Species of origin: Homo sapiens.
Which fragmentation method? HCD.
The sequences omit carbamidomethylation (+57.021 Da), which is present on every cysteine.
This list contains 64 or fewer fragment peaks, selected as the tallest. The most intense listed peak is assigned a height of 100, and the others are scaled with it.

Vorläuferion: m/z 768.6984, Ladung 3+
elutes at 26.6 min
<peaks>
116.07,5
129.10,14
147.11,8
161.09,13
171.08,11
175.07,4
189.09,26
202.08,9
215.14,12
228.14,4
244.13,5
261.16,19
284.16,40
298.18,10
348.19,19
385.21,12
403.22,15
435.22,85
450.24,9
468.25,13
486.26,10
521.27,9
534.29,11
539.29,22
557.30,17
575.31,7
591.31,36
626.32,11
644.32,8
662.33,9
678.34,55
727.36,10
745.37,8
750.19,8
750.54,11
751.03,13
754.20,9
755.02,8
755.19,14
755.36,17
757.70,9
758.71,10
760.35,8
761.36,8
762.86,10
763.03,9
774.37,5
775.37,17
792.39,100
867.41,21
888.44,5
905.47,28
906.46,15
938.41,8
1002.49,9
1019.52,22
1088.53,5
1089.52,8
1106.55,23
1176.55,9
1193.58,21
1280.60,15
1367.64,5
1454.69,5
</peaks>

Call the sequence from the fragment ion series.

In neutral form, the 3+ precursor at m/z 768.6984 has a mass of 2303.073 Da.

y ladder from the C-terminus, baseline water + proton = 19.018:
y1 147.11: +128.09 = K
y2 261.16: +114.05 = N
y3 348.19: +87.03 = S
y4 435.22: +87.03 = S
y5 534.29: +99.07 = V
y6 591.31: +57.02 = G
y7 678.34: +87.03 = S
y8 792.39: +114.05 = N
y9 905.47: +113.08 = L/I
y10 1019.52: +114.05 = N
y11 1106.55: +87.03 = S
y12 1193.58: +87.03 = S
y13 1280.60: +87.02 = S
y14 1367.64: +87.04 = S
y15 1454.69: +87.05 = S
MH+ exceeds the last y ion by 849.39, corresponding to an open gap

The b-ion series, read from the N-terminus, with a start of 1.007 (one proton):
b2 189.09: +188.08 = possibly S + T (order not shown)
b4 403.22: +214.13 = possibly L/I + T (order not shown)
b(n) 662.33: +259.11 = possibly C(+57.02) + V, or M + Q (order not shown)

The complement of y 1454.69 lies 188.07 from b 662.33: possibly G + M, or S + T (order not shown)

From these steps alone: [188.08][214.13][259.11][188.07]SSSSSNLNSGVSSNK. Read L as L or I.

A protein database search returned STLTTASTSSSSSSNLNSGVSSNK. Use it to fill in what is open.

188.08 Da is ST, whose residues add up to 188.080.
214.13 Da is LT, whose residues add up to 214.132.
259.11 Da is TAS, whose residues add up to 259.117.
188.07 Da is TS, whose residues add up to 188.080.
Calculated mass 2303.072 Da; observed 2303.073 Da.

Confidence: 0.99
Matched peaks: {"792.39": "y8", "435.22": "y4", "678.34": "y7", "284.16": "b3-18", "591.31": "y6", "905.47": "y9", "189.09": "b2", "1106.55": "y11", "1019.52": "y10", "1193.58": "y12", "261.16": "y2", "348.19": "y3", "557.30": "b6-18", "775.37": "y8-17", "1280.60": "y13", "403.22": "b4", "129.10": "y1-18", "161.09": "a2", "385.21": "b4-18", "215.14": "internal TL", "534.29": "y5", "171.08": "b2-18", "486.26": "b5-18", "1002.49": "y10-17", "1176.55": "y12-17", "202.08": "internal SN", "662.33": "b7", "1089.52": "y11-17", "147.11": "y1", "644.32": "b7-18", "745.37": "b8-18", "774.37": "y8-18", "244.13": "y2-17", "1367.64": "y14", "1088.53": "y11-18", "888.44": "y9-17", "1454.69": "y15", "175.07": "internal SS", "228.14": "internal NL"}